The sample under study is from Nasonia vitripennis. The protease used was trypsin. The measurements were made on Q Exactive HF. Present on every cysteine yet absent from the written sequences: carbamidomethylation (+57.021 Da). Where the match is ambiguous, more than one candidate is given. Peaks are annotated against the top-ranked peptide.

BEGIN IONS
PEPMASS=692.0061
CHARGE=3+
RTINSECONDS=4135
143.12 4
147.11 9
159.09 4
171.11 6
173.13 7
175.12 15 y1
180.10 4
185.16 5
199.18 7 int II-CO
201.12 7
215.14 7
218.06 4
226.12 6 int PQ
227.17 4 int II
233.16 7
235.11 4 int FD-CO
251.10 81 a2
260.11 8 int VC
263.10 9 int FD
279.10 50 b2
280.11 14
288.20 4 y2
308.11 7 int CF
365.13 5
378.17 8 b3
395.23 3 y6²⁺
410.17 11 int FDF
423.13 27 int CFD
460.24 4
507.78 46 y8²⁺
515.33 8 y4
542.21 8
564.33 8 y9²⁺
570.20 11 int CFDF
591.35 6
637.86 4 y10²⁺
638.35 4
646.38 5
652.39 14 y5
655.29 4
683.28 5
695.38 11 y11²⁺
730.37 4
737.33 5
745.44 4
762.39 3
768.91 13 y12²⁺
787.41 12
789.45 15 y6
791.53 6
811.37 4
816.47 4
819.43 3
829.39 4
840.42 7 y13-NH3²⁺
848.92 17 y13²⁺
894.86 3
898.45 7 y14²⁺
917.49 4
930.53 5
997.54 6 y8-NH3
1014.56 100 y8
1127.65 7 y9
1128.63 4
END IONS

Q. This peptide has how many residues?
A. It contains 16 residues.

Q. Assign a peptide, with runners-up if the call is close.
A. DYVCFDFIPQHHNIIR, 0.99

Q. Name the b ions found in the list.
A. b2 and b3.